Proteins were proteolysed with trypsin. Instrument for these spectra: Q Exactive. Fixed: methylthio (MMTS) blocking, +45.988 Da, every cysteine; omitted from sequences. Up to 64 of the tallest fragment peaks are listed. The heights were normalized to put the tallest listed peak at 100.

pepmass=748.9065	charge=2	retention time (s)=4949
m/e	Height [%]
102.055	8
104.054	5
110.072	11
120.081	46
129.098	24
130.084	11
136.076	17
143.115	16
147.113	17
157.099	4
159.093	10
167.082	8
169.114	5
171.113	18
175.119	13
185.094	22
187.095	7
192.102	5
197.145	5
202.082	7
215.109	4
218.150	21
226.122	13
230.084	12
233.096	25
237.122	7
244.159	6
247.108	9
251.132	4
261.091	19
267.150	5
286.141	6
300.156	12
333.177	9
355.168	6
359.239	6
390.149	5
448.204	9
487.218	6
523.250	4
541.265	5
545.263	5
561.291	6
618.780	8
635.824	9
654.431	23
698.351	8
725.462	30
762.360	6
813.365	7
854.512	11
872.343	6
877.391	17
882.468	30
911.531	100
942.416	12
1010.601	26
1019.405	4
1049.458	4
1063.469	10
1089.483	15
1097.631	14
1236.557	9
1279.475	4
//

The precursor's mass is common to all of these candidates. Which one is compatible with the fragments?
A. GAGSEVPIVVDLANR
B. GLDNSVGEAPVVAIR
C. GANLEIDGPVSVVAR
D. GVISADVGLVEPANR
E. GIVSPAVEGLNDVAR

Option: B; peptide: GLDNSVGEAPVVAIR.

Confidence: 99%
Explained peaks:
102.055,imm(E)
171.113,b2
175.119,y1
286.141,b3
359.239,y3
487.218,b5
654.431,y6
725.462,y7
854.512,y8
911.531,y9
1010.601,y10
1097.631,y11